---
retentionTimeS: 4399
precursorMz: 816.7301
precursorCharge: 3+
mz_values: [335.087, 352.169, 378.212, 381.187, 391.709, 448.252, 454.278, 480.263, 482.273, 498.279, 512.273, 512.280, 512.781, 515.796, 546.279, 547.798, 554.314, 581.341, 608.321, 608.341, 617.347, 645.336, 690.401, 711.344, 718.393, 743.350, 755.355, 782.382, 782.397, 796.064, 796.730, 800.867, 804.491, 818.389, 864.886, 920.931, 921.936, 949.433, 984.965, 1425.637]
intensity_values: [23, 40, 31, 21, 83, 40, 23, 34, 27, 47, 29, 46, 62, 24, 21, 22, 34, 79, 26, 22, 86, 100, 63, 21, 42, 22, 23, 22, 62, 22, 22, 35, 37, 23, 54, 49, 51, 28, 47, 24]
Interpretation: M[+15.9949]REIVHIQAGQC[+45.9877]GNQIGAKFW - 0.45 or M[+15.9949]REIVHLQAGQC[+45.9877]GNQIGAKFW - 0.45
Leucine and isoleucine cannot be told apart here.
Measured neutral mass: 2447.168 Da
Matched peaks (best match):
| m/z | ion |
|---|---|
| 352.169 | y2 |
| 480.263 | y3 |
| 608.321 | y5 |
| 1425.637 | y13 |
| 546.279 | b4 |
| 645.336 | b5 |
| 782.397 | b6 |
| 391.709 | b6^2 |
| 448.252 | b7^2 |
| 512.273 | b8^2 |
| 547.798 | b9^2 |
| 743.350 | b13^2 |
| 920.931 | b16^2 |
| 949.433 | b17^2 |
| 984.965 | b18^2 |
| 482.273 | b4-64 |
| 581.341 | b5-64 |
| 617.347 | a5 |
| 335.087 | int GQC[+45.9877] |

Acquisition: Experimental condition: organism: adeno-associated virus (recombinant vector); strain: AAV serotype 5; material: purified recombinant AAV vector preparation. Digestion of the proteins employed Asp-N. The instrument in this experiment was timsTOF fleX MALDI-2.